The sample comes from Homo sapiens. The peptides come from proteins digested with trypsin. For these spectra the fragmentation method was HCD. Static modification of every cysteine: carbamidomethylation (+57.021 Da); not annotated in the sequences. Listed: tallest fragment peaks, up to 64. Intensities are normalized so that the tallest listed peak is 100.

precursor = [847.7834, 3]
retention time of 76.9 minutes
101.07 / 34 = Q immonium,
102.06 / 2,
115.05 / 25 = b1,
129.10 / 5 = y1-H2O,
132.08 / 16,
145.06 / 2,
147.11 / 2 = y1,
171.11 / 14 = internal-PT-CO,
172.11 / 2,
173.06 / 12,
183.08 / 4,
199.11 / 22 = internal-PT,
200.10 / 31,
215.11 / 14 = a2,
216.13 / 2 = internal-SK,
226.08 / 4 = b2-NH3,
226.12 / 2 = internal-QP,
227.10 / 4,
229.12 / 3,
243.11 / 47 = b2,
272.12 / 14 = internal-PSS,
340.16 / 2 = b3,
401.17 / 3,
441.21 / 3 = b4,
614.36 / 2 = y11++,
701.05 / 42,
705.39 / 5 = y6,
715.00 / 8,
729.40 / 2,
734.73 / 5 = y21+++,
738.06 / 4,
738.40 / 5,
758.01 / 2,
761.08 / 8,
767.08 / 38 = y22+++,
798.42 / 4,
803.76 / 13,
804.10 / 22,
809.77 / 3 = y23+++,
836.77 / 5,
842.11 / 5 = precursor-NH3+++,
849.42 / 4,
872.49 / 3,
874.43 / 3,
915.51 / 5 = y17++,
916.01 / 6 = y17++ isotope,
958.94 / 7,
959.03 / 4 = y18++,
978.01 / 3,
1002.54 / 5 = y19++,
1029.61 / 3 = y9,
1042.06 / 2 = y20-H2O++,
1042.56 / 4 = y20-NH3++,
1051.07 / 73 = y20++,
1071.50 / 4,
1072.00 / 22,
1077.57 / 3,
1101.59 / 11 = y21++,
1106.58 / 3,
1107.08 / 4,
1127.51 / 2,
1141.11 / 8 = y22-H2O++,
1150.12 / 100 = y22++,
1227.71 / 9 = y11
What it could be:
  (+43.01)-AQPTPSSSATQSKPTPVKPNYALK: 0.90
Modified residues: carbamylation on the N-terminus | Theoretical neutral mass: 2540.3235 Da | Share of listed intensity explained: 65% | Cleavages seen: 11 of 23 | From protein: WD repeat-containing protein 5 (WDR5, P61964) | Residues: 15-38 | Species: Homo sapiens | Measured neutral mass: 2540.328 Da | Order taken from the database: S8-K13, P14-T15, P16-K18, P19-L23